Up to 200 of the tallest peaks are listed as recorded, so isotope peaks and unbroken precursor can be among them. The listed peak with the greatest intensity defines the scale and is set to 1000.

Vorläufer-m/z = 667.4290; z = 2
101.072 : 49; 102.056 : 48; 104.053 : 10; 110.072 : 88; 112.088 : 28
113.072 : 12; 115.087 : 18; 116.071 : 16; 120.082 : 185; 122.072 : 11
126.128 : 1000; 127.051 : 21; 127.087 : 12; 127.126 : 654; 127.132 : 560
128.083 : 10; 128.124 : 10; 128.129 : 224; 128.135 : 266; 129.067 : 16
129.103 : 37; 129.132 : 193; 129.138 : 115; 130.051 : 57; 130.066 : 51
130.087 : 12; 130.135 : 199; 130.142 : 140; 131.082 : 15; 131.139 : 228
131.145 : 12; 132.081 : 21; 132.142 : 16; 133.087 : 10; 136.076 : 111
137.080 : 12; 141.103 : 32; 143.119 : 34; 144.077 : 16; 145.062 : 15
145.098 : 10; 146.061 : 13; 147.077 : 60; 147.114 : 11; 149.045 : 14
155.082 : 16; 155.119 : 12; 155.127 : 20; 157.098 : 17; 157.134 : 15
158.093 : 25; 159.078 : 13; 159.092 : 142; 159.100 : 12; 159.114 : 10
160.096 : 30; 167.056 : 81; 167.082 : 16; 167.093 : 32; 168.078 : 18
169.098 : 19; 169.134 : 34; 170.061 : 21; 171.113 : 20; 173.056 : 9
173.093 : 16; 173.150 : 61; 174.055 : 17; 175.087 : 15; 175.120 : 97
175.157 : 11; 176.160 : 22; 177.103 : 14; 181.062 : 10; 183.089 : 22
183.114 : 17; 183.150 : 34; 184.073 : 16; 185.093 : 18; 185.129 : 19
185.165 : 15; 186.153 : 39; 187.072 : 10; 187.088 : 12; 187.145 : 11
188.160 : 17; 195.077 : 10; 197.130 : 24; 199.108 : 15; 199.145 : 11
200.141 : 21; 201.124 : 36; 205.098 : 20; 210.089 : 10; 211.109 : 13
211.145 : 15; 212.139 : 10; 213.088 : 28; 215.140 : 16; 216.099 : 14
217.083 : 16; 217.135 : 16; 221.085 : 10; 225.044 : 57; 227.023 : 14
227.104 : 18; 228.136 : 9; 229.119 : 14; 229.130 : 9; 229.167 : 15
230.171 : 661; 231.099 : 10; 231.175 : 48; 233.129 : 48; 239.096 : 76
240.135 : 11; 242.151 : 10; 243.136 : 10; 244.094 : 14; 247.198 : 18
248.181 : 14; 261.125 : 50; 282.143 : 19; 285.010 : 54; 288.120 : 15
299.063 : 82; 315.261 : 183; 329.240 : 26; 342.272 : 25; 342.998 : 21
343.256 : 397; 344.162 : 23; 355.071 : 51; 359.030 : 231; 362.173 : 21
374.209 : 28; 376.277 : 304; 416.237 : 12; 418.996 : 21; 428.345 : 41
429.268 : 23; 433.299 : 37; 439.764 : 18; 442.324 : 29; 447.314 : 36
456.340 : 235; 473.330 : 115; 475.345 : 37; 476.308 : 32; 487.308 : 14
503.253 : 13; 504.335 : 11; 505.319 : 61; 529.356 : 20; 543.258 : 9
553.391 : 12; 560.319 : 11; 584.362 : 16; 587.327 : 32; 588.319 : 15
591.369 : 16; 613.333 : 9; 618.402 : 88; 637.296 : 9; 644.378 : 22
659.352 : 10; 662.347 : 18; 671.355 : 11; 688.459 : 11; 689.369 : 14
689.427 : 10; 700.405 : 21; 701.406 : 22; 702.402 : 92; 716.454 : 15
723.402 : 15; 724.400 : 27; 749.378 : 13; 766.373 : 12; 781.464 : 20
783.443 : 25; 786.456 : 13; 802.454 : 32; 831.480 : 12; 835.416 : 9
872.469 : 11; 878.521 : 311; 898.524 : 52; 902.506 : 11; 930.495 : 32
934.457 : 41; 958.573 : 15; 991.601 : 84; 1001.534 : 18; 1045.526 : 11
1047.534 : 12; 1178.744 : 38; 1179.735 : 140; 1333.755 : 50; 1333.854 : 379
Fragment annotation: 376.28 y(1) +K[+229.1629]; 505.32 y(2) +E; 618.40 y(3) +L; 781.46 y(4) +Y; 878.52 y(5) +P; 439.76 y(5) 2+; 991.60 y(6) +L; 343.26 b(1) +[+229.1629]-L; 456.34 b(2) +L; 553.39 b(3) +P; 716.45 b(4) +Y; 487.31 y(2)-H2O; 315.26 a(1); 428.35 a(2); 688.46 a(4); 1333.85 precursor; 374.21 internal-LPY; 503.25 internal-PYLE; 102.06 imm E; 136.08 imm Y; 230.17 whole tag; 126.13 reporter; 127.13 reporter; 127.13 reporter; 128.12 reporter; 128.13 reporter; 128.14 reporter; 129.13 reporter; 129.14 reporter; 130.14 reporter; 130.14 reporter; 131.14 reporter; 131.15 reporter; 132.14 reporter M+1; 137.08 imm Y M+1; 231.18 whole tag M+1
Peptide candidates:
1. [+229.1629]-LLPYLEK[+229.1629] (99%)
Monoisotopic mass: 1332.8423 Da
Error: +0.9 ppm
Backbone bonds with an ion: 6 of 6
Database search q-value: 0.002
Protein: Aconitate hydratase (acnA, Q0K8F1)
Protein's organism: Cupriavidus necator
Neutral mass: 1332.843 Da

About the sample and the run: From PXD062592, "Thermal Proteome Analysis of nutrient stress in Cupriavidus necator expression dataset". The sample was obtained from Cupriavidus necator H16. Enzyme: trypsin. Acquisition was done on Q Exactive. The software merged each recognised isotope cluster into one peak at charge 1.